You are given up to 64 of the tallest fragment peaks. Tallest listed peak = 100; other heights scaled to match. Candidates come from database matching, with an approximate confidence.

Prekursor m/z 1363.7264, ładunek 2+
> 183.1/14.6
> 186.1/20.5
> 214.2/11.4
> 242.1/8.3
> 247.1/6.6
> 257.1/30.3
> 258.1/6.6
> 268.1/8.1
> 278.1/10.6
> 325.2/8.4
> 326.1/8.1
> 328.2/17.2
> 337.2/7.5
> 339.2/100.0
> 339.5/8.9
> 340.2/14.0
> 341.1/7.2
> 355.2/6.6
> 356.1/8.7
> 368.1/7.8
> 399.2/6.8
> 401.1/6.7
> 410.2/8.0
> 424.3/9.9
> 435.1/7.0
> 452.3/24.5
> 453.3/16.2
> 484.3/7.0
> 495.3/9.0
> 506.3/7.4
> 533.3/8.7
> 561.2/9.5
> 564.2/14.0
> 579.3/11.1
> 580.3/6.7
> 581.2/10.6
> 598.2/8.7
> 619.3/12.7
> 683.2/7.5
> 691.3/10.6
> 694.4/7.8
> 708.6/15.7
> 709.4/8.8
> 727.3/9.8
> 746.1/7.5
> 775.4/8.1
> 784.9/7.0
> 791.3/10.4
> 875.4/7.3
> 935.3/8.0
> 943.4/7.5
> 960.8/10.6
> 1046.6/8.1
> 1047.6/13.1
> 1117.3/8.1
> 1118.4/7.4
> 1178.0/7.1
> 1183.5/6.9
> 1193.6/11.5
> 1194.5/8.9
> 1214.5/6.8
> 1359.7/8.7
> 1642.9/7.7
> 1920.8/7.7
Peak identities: 186.1 is b2+; 257.1 is b3+; 278.1 is y2+; 328.2 is a4+; 339.2 is b4-NH3+; 356.1 is b4+; 435.1 is b5-H2O+; 561.2 is y5+; 694.4 is b7+; 775.4 is y7+; 960.8 is y18++; 1046.6 is y10+; 1193.6 is y11+; 1194.5 is y11+ 13C
Best candidate: ANAVPIQIPIGSENEFTGIVDLVAMK
Probability correct: 0.90
Mods: none | Mass error: +0.8 ppm | Backbone bonds with an ion: 10 of 25 | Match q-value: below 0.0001 | Protein's organism: Trichodesmium erythraeum | Residues whose order the peaks leave open: A1-N2, P5-Q7, P9-E15, T17-I19, V20-D21, L22-A24, M25-K26

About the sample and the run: The origin of the sample is Trichodesmium erythraeum IMS101. Conditions of this sample: strain: IMS101. The protease here was trypsin. Measured on Orbitrap Fusion. Low-resolution MS/MS; allow 0.5 m/z on fragment masses.